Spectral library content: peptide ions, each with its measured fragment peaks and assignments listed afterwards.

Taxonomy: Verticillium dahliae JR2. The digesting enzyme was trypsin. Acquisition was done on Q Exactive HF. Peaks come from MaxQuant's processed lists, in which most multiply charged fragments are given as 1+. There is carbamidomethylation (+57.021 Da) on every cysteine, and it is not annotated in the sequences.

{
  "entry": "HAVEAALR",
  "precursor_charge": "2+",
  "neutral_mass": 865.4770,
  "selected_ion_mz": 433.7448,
  "ions": [[70.066, 9.9], [72.081, 11.3, "imm(V)"], [84.081, 16.4], [86.097, 20.2, "imm(L/I)"], [101.072, 6.4], [102.055, 3.1, "imm(E)"], [110.072, 100.0, "imm(H)"], [129.103, 25.4], [130.087, 3.5], [136.076, 11.8], [136.087, 2.7], [138.066, 3.2], [143.118, 2.3], [147.112, 7.4], [158.092, 5.9, "y(1)-NH3"], [159.076, 6.7], [171.078, 2.1], [173.129, 2.1], [175.119, 39.1, "y(1)"], [181.109, 37.0, "a(2)"], [183.113, 8.6], [197.129, 2.1], [201.123, 7.6], [209.103, 61.7, "b(2)"], [222.879, 3.1], [271.177, 2.7, "y(2)-NH3"], [288.202, 2.5, "y(2)"], [290.161, 8.9, "b(3)-H2O"], [308.174, 2.7, "b(3)"], [376.727, 2.5], [398.185, 7.8], [399.171, 2.9], [415.212, 18.3], [416.200, 8.3], [430.278, 16.1, "y(4)"], [559.322, 17.0, "y(5)"], [579.286, 2.7, "b(6)"], [658.389, 55.3, "y(6)"], [729.425, 45.1, "y(7)"], [848.472, 10.0]]
}
How sure: 99%

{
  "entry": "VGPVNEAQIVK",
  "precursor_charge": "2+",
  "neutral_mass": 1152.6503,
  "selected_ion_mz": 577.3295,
  "ions": [[84.045, 14.5, "imm(E-H2O)"], [84.081, 26.1, "imm(K-NH3)"], [86.097, 71.0, "imm(L/I)"], [101.072, 14.3, "imm(Q)"], [110.072, 50.9], [120.081, 33.2], [127.087, 21.4, "internal GP-CO"], [129.103, 67.8, "a(2)"], [130.086, 23.3, "y(1)-NH3"], [131.081, 16.9], [136.076, 70.1], [147.113, 51.6, "y(1)"], [155.082, 28.6, "internal GP"], [157.097, 14.6, "b(2)"], [159.076, 16.9], [169.134, 77.7, "internal PV-CO"], [175.119, 28.2], [181.097, 20.0], [185.166, 19.0, "internal IV-CO"], [197.129, 34.3, "internal PV"], [200.139, 15.1], [213.160, 15.1, "internal IV"], [226.154, 14.3, "a(3)"], [227.103, 16.4], [235.119, 18.0], [244.165, 17.9], [246.181, 18.0, "y(2)"], [254.150, 20.7, "b(3)"], [303.178, 17.1], [315.203, 25.3], [375.235, 13.6], [531.326, 22.3], [558.367, 18.2, "y(5)"], [699.331, 13.9], [801.448, 100.0, "y(7)"], [900.518, 23.4, "y(8)"], [911.488, 23.4], [997.569, 70.4, "y(9)"], [1054.584, 24.6, "y(10)"], [1258.688, 17.0]]
}
How sure: 90%

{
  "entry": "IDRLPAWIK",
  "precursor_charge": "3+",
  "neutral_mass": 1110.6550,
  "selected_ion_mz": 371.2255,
  "ions": [[84.081, 11.9, "imm(K-NH3)"], [86.097, 83.5, "imm(L/I)"], [88.040, 7.4, "imm(D)"], [91.058, 13.9], [111.044, 9.5], [120.081, 5.8], [129.055, 18.7], [129.103, 13.7, "y(1)-H2O"], [130.086, 9.8, "y(1)-NH3"], [141.102, 5.7], [147.065, 12.0], [147.113, 17.4, "y(1)"], [155.118, 9.9], [159.092, 14.0, "imm(W)"], [175.119, 15.3], [183.113, 10.5], [199.180, 5.5], [200.140, 83.8], [227.175, 5.6], [228.134, 12.3], [235.658, 6.7], [260.197, 8.4, "y(2)"], [271.174, 11.0], [285.010, 51.1], [288.203, 12.4], [355.070, 61.1], [357.225, 6.5, "a(3)"], [385.220, 9.3, "b(3)"], [401.287, 28.8], [475.260, 6.8], [514.372, 100.0], [530.329, 5.5], [553.310, 8.1], [637.443, 11.5], [707.445, 18.4], [739.389, 18.9], [852.468, 6.3, "b(7)"], [949.513, 19.3], [998.576, 19.7, "y(8)"], [1111.560, 20.1]]
}
How sure: 99%

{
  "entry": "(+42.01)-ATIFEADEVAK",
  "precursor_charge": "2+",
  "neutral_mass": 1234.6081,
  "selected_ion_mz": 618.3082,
  "ions": [[86.097, 97.9, "imm(L/I)"], [120.081, 33.9, "imm(F)"], [129.102, 16.7, "y(1)-H2O"], [130.087, 8.7, "y(1)-NH3"], [136.076, 7.9], [147.113, 21.2, "y(1)"], [183.150, 3.9], [187.144, 38.0, "internal TI-CO"], [197.092, 29.0, "b(2)-H2O"], [201.123, 9.9, "y(2)-NH3"], [203.103, 30.7], [215.103, 59.2, "b(2)"], [215.140, 6.8, "internal TI"], [218.150, 19.6, "y(2)"], [229.118, 8.3, "internal EV"], [231.097, 34.7], [233.165, 16.9], [245.077, 9.4, "internal DE"], [249.123, 7.2, "internal FE-CO"], [277.118, 14.6, "internal FE"], [282.182, 47.4], [300.191, 15.6, "a(3)"], [310.176, 48.4, "b(3)-H2O"], [316.114, 11.4, "internal EAD"], [317.218, 21.6, "y(3)"], [328.187, 32.2, "b(3)"], [344.146, 6.9, "internal DEV"], [378.166, 11.4], [415.183, 8.7, "internal ADEV"], [445.159, 10.0, "internal EADE"], [446.261, 13.2, "y(4)"], [463.183, 6.5, "internal FEAD"], [561.286, 8.7, "y(5)"], [592.226, 7.6], [632.325, 32.2, "y(6)"], [745.448, 20.5], [761.366, 38.0, "y(7)"], [858.529, 8.6], [908.437, 100.0, "y(8)"], [1005.607, 8.9]]
}
How sure: 90%

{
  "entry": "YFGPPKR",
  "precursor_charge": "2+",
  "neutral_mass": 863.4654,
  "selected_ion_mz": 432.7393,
  "ions": [[70.066, 15.4, "imm(P)"], [72.081, 9.4], [74.061, 93.1], [84.045, 19.2], [84.081, 10.8, "imm(K-NH3)"], [86.097, 21.2], [98.985, 9.0], [110.072, 9.0], [115.087, 12.6], [120.081, 39.8, "imm(F)"], [127.087, 8.3, "internal GP-CO"], [129.103, 16.1], [136.076, 100.0, "imm(Y)"], [143.082, 9.9], [143.118, 11.1], [155.081, 9.3, "internal GP"], [155.118, 7.3], [175.119, 40.7, "y(1)"], [185.166, 7.1], [187.144, 7.0], [222.905, 8.3], [249.163, 10.2, "y(4)(2+)"], [254.186, 72.5], [277.676, 18.3, "y(5)(2+)"], [282.181, 15.5], [283.144, 74.5, "a(2)"], [311.138, 9.9, "b(2)"], [351.208, 13.9, "y(6)(2+)"], [362.026, 7.7], [400.267, 13.5, "y(3)"], [415.221, 7.1], [497.320, 16.5, "y(4)"], [550.332, 6.9], [553.274, 20.5], [554.340, 90.6, "y(5)"], [584.352, 62.3], [701.411, 17.9, "y(6)"], [723.379, 14.1], [790.408, 23.5], [792.473, 44.4]]
}
How sure: 98%